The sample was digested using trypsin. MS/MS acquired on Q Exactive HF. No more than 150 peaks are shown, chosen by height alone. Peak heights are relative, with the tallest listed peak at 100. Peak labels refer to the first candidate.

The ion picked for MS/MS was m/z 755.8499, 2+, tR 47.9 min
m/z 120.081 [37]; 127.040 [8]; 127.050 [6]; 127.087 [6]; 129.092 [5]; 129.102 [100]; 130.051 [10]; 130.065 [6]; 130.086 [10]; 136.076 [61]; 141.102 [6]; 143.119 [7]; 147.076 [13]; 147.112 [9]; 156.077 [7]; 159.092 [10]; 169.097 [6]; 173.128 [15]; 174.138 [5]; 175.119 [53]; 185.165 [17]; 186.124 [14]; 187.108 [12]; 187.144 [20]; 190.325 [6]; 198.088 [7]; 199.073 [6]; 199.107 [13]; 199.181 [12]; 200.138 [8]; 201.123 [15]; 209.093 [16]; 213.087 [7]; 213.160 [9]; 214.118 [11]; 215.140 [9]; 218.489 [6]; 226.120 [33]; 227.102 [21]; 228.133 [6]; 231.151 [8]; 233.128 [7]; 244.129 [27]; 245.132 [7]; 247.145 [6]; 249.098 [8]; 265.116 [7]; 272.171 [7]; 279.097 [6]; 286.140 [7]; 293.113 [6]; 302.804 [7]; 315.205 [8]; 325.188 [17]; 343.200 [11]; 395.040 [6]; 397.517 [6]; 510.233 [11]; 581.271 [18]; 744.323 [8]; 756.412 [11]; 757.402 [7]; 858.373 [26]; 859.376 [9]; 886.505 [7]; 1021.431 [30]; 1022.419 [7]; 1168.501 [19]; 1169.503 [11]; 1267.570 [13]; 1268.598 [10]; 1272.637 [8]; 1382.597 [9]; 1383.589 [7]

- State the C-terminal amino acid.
  That is arginine (R).

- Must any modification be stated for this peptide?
  Yes, this peptide has formylation on S2.

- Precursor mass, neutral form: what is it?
  Taking the proton mass 1.00728 off the m/z and then multiplying by 2 gives 1509.685 Da.

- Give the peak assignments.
  y1 +R 175.119, y4 +GYD 510.233, y5 +A 581.271, y6 +Y 744.323, y7 +N 858.373, y8 +Y 1021.431, y9 +F 1168.501, y10 +V 1267.570, y11 +S(fo) 1382.597, b2 +KS(fo) 244.129, b3 +V 343.200, b2-H2O 226.120, b2-NH3 227.102, b3-H2O 325.188, a3 315.205, internal VF 247.145, internal YD 279.097, imm F 120.081, imm Y 136.076, b2 13C 245.132, y7 13C 859.376, y9 13C 1169.503, y11 13C 1383.589

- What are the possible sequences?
  1. KS(fo)VFYNYAGYDR (90%)